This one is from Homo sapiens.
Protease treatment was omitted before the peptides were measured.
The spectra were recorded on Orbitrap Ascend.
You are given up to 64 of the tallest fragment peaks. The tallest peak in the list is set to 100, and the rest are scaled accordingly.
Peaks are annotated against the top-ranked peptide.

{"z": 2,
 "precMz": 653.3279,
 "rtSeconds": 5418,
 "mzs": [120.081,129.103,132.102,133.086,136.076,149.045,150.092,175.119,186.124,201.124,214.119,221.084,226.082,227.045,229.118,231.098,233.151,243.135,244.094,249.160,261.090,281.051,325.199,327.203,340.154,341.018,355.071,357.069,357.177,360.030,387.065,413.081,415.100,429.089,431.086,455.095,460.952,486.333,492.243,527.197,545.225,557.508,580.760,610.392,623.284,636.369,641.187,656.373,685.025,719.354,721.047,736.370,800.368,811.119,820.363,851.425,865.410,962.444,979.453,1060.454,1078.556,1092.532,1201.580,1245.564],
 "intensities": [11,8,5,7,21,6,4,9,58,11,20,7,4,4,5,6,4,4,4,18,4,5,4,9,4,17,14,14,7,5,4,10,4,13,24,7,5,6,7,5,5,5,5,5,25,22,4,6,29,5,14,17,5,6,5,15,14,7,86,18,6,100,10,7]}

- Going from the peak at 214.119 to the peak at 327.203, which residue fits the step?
  It works out to 113.084, which fits leucine or isoleucine (L/I) (residue mass 113.084).

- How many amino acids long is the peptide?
  It has 11 residues.

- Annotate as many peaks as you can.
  {"y1+ +R": 175.119, "y4+ +STE": 492.243, "y5+ +M": 623.284, "y6+ +I": 736.370, "y7+ +E": 865.410, "y8+ +N": 979.453, "y9+ +I": 1092.532, "b2+ +NV": 214.119, "b3+ +I": 327.203, "a2+": 186.124, "internal NE-H2O": 226.082, "internal TE": 231.098, "internal EI": 243.135, "internal NE": 244.094, "internal INE": 357.177}

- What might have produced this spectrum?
  NVINEIMSTER
Probability correct: 99%
Other candidates: none

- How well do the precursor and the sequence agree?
  Calculated m/z: 653.3270; error: +1.4 ppm.

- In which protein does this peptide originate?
  Rho guanine nucleotide exchange factor 9 (ARHGEF9, O43307), residues 106 to 116.